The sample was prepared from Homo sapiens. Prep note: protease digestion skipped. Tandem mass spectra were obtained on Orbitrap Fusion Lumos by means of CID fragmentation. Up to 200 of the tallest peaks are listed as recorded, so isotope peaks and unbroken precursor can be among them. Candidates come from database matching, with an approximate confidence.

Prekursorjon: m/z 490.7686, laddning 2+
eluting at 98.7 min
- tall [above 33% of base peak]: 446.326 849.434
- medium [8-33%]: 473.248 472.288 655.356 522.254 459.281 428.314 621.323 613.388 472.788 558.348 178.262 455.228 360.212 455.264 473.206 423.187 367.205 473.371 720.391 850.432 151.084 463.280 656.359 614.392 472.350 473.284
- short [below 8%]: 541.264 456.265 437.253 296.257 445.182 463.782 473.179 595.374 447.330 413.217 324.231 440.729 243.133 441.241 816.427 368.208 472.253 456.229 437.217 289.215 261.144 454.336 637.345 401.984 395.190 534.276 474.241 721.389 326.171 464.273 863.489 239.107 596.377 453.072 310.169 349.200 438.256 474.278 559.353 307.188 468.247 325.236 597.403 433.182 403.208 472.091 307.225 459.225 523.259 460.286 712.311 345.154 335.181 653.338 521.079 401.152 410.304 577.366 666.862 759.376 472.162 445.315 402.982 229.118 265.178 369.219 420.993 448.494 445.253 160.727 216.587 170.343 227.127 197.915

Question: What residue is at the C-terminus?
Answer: L/I, that is, leucine or isoleucine.

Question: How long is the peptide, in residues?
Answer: 9 amino acid residues.

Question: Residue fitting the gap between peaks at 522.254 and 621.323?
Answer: Observed difference: 99.069. Matching residue: valine (V). Residue mass: 99.068.

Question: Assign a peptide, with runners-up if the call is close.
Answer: {"(pyro)-QPDVVVVEL": "99%"}

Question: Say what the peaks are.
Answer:
849.434 → b8
522.254 → b5
459.281 → y4
621.323 → b6
558.348 → y5
360.212 → y3
423.187 → b4
720.391 → b7
850.432 → b8 isotope
243.133 → y2-H2O
261.144 → y2
395.190 → a4
721.389 → b7 isotope
559.353 → y5 isotope
523.259 → b5 isotope
460.286 → y4 isotope

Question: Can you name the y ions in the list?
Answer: y2, y3, y4 and y5.

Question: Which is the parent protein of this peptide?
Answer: TraB domain-containing protein (TRABD, Q9H4I3), residues 99 to 107.